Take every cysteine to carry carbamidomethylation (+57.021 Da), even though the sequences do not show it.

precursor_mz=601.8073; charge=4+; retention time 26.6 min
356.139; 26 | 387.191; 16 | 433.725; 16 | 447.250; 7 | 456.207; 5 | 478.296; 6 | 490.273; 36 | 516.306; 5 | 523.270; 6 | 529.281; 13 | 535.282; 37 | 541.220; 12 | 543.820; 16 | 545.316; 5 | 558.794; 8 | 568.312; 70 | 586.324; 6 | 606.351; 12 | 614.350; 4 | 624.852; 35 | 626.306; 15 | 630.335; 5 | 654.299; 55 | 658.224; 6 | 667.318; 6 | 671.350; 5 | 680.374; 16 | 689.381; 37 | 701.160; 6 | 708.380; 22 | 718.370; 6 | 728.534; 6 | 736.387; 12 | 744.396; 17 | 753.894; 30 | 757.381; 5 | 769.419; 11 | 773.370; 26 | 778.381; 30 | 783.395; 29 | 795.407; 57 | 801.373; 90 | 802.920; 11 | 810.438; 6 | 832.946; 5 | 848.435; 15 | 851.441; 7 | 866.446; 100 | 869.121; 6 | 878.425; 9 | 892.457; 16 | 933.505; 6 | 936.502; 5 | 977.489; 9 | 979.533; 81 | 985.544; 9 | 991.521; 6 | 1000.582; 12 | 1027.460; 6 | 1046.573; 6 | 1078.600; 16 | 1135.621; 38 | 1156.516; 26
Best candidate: MTNHGLFPEELGVLASYRGQGK
Estimated confidence: 99%
Modifications: none
Error: -0.2 ppm
Intensity explained: 71%
Cleavages seen: 13 of 21
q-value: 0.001
Ions assigned: 433.73: y8²⁺, 490.27: y9²⁺, 535.28: y15³⁺, 541.22: b5, 545.32: y5, 568.31: y11²⁺, 624.85: y12²⁺, 626.31: b11-H2O²⁺, 654.30: b6, 680.37: y13-H2O²⁺, 689.38: y13²⁺, 708.38: y6, 753.89: y14²⁺, 773.37: a7, 778.38: y7-NH3, 795.41: y7, 801.37: b7, 848.44: y8-H2O, 866.45: y8, 979.53: y9, 1027.46: b9, 1078.60: y10, 1135.62: y11, 1156.52: b10

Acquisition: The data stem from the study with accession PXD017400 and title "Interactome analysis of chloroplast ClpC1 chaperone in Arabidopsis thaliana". Sample species: Arabidopsis thaliana. The sample: material: rosette leaf, StrepTactin affinity eluate. The protein sample was treated with trypsin for digestion. MS/MS acquired on Q Exactive.